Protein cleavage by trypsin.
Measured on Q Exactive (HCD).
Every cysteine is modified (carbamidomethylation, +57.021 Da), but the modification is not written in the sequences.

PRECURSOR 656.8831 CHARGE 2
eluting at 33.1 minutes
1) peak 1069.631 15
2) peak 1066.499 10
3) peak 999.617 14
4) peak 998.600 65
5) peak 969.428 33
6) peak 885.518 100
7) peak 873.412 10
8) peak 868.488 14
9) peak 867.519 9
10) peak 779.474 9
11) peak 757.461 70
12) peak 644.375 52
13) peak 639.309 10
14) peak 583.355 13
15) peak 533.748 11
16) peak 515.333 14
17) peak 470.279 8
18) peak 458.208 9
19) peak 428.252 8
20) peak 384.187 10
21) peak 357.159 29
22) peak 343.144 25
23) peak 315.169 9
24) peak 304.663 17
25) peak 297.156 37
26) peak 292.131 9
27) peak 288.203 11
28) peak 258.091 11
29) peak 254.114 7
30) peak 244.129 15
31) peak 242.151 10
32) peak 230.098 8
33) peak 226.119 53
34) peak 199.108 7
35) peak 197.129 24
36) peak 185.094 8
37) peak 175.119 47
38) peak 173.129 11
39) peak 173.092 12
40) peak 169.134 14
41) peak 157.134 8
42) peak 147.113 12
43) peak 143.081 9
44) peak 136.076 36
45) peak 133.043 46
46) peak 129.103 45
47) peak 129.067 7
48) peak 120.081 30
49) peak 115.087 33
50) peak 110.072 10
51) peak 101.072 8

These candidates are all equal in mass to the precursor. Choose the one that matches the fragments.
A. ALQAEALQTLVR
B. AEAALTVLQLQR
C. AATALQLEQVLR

Option C. The counts of b and y ions that match are 1 for A, 1 for B and 12 for C.

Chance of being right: 99%
Peak annotations:
  101.072 immonium Q
  115.087 a2
  143.081 b2
  173.092 internal AT
  175.119 y1
  226.119 b3-H2O
  242.151 internal LQ
  244.129 b3
  288.203 y2
  297.156 b4-H2O
  315.169 b4
  428.252 b5
  515.333 y4
  644.375 y5
  757.461 y6
  868.488 y7-NH3
  885.518 y7
  998.600 y8
  1069.631 y9